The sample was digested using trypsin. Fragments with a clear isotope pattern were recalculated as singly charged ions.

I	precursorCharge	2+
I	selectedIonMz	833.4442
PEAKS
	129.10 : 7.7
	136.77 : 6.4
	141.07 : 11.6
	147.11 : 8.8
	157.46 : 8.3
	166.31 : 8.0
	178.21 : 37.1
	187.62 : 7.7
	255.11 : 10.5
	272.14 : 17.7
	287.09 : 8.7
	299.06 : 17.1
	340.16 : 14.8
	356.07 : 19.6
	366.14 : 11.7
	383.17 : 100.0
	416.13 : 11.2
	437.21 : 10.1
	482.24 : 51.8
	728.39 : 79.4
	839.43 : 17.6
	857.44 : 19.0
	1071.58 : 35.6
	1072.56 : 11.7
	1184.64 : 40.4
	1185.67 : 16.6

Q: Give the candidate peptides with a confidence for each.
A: (+43.01)-PNQVLTIEPQNELK
Probability: 85%

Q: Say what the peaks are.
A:
ion	m/z
y1-H2O	129.10
b1	141.07
y1	147.11
b2	255.11
PQN internal	340.16
b3-NH3	366.14
b3	383.17
b4	482.24
y6	728.39
y7-H2O	839.43
y7	857.44
y9	1071.58
y10	1184.64